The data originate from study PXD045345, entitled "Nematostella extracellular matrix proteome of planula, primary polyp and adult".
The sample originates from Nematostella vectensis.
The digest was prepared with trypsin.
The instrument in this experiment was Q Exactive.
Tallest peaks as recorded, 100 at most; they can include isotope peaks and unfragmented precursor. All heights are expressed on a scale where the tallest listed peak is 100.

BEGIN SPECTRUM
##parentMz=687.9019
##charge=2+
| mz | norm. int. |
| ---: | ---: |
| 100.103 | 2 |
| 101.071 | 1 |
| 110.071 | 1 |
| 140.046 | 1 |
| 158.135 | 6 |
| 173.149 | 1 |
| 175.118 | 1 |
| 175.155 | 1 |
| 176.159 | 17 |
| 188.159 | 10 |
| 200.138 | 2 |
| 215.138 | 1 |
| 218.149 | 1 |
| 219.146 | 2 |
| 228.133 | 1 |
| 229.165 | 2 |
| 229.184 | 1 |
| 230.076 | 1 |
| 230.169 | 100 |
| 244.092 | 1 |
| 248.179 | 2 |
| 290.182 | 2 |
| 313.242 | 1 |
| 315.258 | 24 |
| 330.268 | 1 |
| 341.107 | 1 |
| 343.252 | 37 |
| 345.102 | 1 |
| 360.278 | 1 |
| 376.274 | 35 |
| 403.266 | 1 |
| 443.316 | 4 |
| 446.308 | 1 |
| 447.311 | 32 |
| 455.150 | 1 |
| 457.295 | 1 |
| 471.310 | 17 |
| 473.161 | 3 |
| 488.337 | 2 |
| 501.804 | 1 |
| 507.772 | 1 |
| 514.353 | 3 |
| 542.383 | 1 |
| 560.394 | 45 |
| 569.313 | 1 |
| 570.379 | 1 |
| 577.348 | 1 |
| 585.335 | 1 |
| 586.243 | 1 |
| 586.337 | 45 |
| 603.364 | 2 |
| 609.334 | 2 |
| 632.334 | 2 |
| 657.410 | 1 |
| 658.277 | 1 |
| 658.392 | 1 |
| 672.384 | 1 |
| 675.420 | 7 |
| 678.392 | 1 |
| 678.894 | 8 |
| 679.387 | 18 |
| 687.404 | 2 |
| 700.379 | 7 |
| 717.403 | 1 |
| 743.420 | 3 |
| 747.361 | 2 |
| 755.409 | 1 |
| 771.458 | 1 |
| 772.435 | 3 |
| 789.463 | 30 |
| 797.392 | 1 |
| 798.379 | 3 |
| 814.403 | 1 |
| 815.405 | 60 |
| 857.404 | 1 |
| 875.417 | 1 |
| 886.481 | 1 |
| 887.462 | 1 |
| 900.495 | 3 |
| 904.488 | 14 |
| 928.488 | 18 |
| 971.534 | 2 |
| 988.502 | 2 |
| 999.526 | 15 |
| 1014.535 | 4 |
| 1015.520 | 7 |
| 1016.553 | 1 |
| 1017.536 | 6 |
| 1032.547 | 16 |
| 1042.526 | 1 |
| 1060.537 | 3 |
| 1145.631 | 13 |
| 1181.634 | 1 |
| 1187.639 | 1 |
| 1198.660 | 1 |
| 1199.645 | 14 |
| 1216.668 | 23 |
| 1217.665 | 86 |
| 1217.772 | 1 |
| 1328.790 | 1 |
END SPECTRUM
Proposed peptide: [TMT6plex]-LQDNDIAK[TMT6plex]
Estimated confidence: 99%
Modified residues: a TMT 6/10/11-plex tag on the N-terminus and a TMT 6/10/11-plex tag on K8; Formula: C54[13C]8H105N13[15N]2O19; Mass error: -2.0 ppm; Bond coverage: 7 of 7; Order not fixed by the main ion series: none
Assignments: 101.07 is immonium Q; 230.08 is internal-DN; 230.17 is whole tag; 244.09 is internal-QD; 315.26 is a1; 343.25 is b1; 345.10 is internal-DND; 376.27 is y1; 443.32 is a2; 447.31 is y2; 471.31 is b2; 473.16 is internal-QDND; 507.77 is y7-18^2; 542.38 is y3-18; 560.39 is y3; 569.31 is b3-17; 586.34 is b3; 657.41 is y4-18; 658.39 is y4-17; 672.38 is a4; 675.42 is y4; 678.89 is prec-18^2; 679.39 is prec-17^2; 700.38 is b4; 771.46 is y5-18; 772.44 is y5-17; 789.46 is y5; 797.39 is b5-18; 798.38 is b5-17; 815.41 is b5; 886.48 is y6-18; 887.46 is y6-17; 900.50 is a6; 904.49 is y6; 928.49 is b6; 971.53 is a7; 999.53 is b7; 1014.54 is y7-18; 1015.52 is y7-17; 1032.55 is y7